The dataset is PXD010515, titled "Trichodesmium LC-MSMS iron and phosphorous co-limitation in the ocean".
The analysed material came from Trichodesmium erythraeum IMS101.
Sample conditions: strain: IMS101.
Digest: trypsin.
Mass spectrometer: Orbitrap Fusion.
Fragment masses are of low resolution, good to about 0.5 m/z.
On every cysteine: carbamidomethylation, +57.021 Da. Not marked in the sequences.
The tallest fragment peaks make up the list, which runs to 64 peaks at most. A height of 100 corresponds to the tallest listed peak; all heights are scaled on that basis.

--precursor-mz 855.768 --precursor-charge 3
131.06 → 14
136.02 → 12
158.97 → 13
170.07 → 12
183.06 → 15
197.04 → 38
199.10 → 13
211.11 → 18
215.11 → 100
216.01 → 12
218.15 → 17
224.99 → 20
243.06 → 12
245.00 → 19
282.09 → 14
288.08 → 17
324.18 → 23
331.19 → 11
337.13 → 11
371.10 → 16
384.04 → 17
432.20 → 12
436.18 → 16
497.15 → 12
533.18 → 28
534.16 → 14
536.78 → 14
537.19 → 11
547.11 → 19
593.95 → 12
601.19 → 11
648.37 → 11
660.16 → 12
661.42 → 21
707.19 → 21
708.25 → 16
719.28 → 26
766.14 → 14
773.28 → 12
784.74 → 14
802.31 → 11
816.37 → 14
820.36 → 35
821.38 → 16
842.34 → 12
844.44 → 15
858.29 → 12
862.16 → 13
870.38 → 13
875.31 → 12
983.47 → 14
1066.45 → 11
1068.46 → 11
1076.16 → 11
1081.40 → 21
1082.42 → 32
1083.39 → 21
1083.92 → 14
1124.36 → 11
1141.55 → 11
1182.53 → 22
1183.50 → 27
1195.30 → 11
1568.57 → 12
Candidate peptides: {"EIGTPIIMHDYLTGGFTAN(+0.98)TTLAK": 0.95}
Modified residues: deamidation on N19; Elemental formula: C115H181N27O37S; Calculated mass: 2564.2832 Da; Share of listed intensity explained: 34%; Bond coverage: 10 of 23; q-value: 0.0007
Peaks accounted for:
131.06 → 14 <?>
136.02 → 12 <immonium Y>
158.97 → 13 <?>
170.07 → 12 <?>
183.06 → 15 <?>
197.04 → 38 <?>
199.10 → 13 <?>
211.11 → 18 <?>
215.11 → 100 <a2>
216.01 → 12 <?>
218.15 → 17 <y2>
224.99 → 20 <b2-H2O>
243.06 → 12 <b2>
245.00 → 19 <?>
282.09 → 14 <b3-H2O>
288.08 → 17 <?>
324.18 → 23 <?>
331.19 → 11 <y3>
337.13 → 11 <?>
371.10 → 16 <?>
384.04 → 17 <?>
432.20 → 12 <y4>
436.18 → 16 <?>
497.15 → 12 <b9²⁺>
533.18 → 28 <y5>
534.16 → 14 <?>
536.78 → 14 <?>
537.19 → 11 <?>
547.11 → 19 <?>
593.95 → 12 <?>
601.19 → 11 <?>
648.37 → 11 <y6 or y13²⁺>
660.16 → 12 <?>
661.42 → 21 <?>
707.19 → 21 <?>
708.25 → 16 <?>
719.28 → 26 <y7>
766.14 → 14 <?>
773.28 → 12 <?>
784.74 → 14 <?>
802.31 → 11 <y8-H2O>
816.37 → 14 <?>
820.36 → 35 <y8>
821.38 → 16 <y8 M+1>
842.34 → 12 <?>
844.44 → 15 <?>
858.29 → 12 <?>
862.16 → 13 <?>
870.38 → 13 <?>
875.31 → 12 <?>
983.47 → 14 <?>
1066.45 → 11 <?>
1068.46 → 11 <?>
1076.16 → 11 <?>
1081.40 → 21 <y11>
1082.42 → 32 <?>
1083.39 → 21 <?>
1083.92 → 14 <?>
1124.36 → 11 <?>
1141.55 → 11 <?>
1182.53 → 22 <y12>
1183.50 → 27 <?>
1195.30 → 11 <?>
1568.57 → 12 <?>